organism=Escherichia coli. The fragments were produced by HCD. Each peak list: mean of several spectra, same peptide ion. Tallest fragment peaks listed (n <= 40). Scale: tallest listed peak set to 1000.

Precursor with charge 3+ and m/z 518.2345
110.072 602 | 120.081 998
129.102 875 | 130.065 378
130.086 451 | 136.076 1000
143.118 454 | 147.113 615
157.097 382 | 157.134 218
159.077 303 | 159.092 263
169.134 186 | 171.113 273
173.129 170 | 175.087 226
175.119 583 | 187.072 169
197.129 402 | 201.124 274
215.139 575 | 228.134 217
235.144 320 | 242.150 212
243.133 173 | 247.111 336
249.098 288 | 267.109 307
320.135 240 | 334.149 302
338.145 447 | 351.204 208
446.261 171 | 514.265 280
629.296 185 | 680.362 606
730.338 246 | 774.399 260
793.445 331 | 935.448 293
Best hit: EHAPWAMTDYGFK (very strong)
Mods: none | Theoretical neutral mass: 1551.6816 Da
Fragment matches: 147.11 -> y1 | 351.20 -> y3 | 514.27 -> y4 | 629.30 -> y5 | 730.34 -> y6 | 267.11 -> b2 | 338.15 -> b3 | 129.10 -> y1-H2O | 130.09 -> y1-NH3 | 249.10 -> b2-H2O | 320.14 -> b3-H2O | 110.07 -> H immonium | 120.08 -> F immonium | 136.08 -> Y immonium | 159.09 -> W immonium